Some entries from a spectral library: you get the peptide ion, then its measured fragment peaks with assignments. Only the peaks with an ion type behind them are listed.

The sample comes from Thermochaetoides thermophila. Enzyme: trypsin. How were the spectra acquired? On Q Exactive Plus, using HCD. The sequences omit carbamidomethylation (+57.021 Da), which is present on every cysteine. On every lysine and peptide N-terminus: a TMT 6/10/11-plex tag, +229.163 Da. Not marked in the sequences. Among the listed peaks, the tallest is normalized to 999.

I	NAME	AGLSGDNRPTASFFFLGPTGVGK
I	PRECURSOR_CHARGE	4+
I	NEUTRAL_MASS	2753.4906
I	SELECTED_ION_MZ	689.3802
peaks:
[120.081,457] (immonium F)
[155.081,59] (GP internal)
[171.113,84] (GL internal)
[181.097,45] (PT-H2O internal)
[199.107,77] (PT internal)
[230.170,110] (cleaved tag)
[238.118,110] (GPT-H2O internal)
[256.129,77] (GPT internal)
[301.206,29] (b1)
[313.150,33] (GPTG internal)
[336.715,37] (y5-H2O 2+)
[376.275,174] (y1)
[394.247,191] (y6 2+)
[412.218,30] (PTGVG internal)
[413.752,42] (y7-H2O 2+)
[422.757,62] (y7 2+)
[433.296,862] (y2)
[471.312,26] (b3)
[500.771,24] (b8 2+)
[532.365,241] (y3)
[589.386,503] (y4)
[635.338,23] (b11 2+)
[669.851,61] (b12-H2O 2+)
[672.424,31] (y5-H2O)
[678.857,112] (b12 2+)
[730.393,193] (b6)
[743.380,23] (b13-H2O 2+)
[752.391,524] (b13 2+)
[769.476,32] (y6-H2O)
[787.487,255] (y6)
[825.925,999] (b14 2+)
[844.508,249] (y7)
[899.459,896] (b15 2+)
[956.001,374] (b16 2+)
[983.509,23] (b8-NH3)
[984.512,515] (b17 2+)
Estimated confidence: 0.99

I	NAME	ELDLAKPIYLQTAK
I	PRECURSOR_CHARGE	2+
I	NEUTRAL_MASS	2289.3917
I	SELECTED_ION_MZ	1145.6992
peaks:
[230.170,724] (cleaved tag)
[331.217,79] (a1)
[359.212,144] (b1)
[376.275,358] (y1)
[447.312,228] (y2)
[472.296,98] (b2)
[542.386,50] (LAK internal)
[548.359,269] (y3)
[587.322,714] (b3)
[659.392,34] (y4-NH3)
[669.924,47] (b8 2+)
[672.413,43] (a4)
[676.417,242] (y4)
[700.406,259] (b4)
[751.449,89] (b9 2+)
[760.482,121] (y9 2+)
[760.983,125] (y9 2+ 13C)
[771.442,341] (b5)
[789.502,177] (y5)
[796.001,110] (y10 2+)
[807.994,75] (b10 2+)
[852.543,381] (y11 2+)
[872.028,112] (b11 2+)
[910.058,74] (y12 2+)
[914.044,52] (b12-NH3 2+)
[922.551,78] (b12 2+)
[952.565,233] (y6)
[958.072,43] (b13 2+)
[966.596,148] (y13 2+)
[1100.705,259] (a6)
[1128.700,990] (b6)
[1136.693,160] (precursor-H2O 2+)
[1137.194,291] (precursor-NH3 2+)
[1162.700,999] (y8)
[1225.749,44] (b7)
[1310.840,52] (a8)
[1338.840,108] (b8)
[1473.909,42] (a9)
[1501.905,110] (b9)
[1519.956,146] (y9)
[1590.995,73] (y10)
[1614.981,60] (b10)
[1704.078,62] (y11)
Estimated confidence: 0.99